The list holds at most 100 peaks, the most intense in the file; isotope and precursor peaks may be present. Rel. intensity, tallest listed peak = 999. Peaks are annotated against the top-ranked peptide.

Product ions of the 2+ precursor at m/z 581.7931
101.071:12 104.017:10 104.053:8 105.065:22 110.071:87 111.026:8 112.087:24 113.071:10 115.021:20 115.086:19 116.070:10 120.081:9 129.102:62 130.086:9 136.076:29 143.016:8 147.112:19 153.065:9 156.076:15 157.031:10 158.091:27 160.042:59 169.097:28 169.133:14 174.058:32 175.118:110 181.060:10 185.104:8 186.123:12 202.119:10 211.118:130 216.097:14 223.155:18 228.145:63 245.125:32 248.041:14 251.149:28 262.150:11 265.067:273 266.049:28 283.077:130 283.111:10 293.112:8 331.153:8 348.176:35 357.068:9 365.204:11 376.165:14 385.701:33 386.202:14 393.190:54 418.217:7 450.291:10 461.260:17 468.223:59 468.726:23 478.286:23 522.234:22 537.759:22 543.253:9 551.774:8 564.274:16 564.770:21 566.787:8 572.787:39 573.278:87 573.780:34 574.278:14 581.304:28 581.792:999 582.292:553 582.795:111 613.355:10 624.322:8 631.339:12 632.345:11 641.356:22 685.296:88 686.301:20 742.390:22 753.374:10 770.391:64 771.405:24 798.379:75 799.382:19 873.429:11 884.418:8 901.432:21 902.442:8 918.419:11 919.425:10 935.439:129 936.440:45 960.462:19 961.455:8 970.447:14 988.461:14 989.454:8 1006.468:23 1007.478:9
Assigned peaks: 175.12 [y(1) +R] | 262.15 [y(2) +S] | 393.19 [y(3) +M] | 522.23 [y(4) +E] | 685.30 [y(5) +Y] | 798.38 [y(6) +L] | 935.44 [y(7) +H] | 468.22 [y(7)++] | 228.15 [b(2) +AR] | 365.20 [b(3) +H] | 478.29 [b(4) +L] | 641.36 [b(5) +Y] | 770.39 [b(6) +E] | 385.70 [b(6)++] | 901.43 [b(7) +M] | 988.46 [b(8) +S] | 158.09 [y(1)-NH3] | 245.13 [y(2)-NH3] | 376.17 [y(3)-NH3] | 918.42 [y(7)-NH3] | 537.76 [y(8)-NH3++] | 211.12 [b(2)-NH3] | 348.18 [b(3)-NH3] | 461.26 [b(4)-NH3] | 624.32 [b(5)-NH3] | 753.37 [b(6)-NH3] | 884.42 [b(7)-NH3] | 970.45 [b(8)-H2O] | 450.29 [a(4)] | 613.36 [a(5)] | 572.79 [p-H2O++] | 573.28 [p-NH3++] | 581.79 [p++] | 223.16 [int(HL-CO)] | 251.15 [int(HL)] | 293.11 [int(YE)] | 543.25 [int(HLYE)] | 104.05 [Imm-M] | 110.07 [Imm-H] | 112.09 [Imm-R-NH3] | 136.08 [Imm-Y] | 386.20 [b(6)++ isotope] | 468.73 [y(7)++ isotope] | 573.78 [p-NH3++ isotope] | 574.28 [p-NH3++ 2nd isotope] | 582.29 [p++ isotope] | 582.80 [p++ 2nd isotope] | 686.30 [y(5) isotope] | 799.38 [y(6) isotope] | 902.44 [b(7) isotope] | 919.43 [y(7)-NH3 isotope] | 936.44 [y(7) isotope]
Likeliest peptide: ARHLYEMSR (0.99)
Modifications: none
Elemental formula: C49H79N17O14S
Monoisotopic mass: 1161.5713 Da
Precursor error: +0.3 ppm
Matched intensity: 74%
Backbone bonds with an ion: 7 of 8
Neutral mass: 1161.572 Da
Residues the ladder does not order: A1-R2

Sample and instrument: Proteolytic enzyme: trypsin. The data come from Q Exactive HF.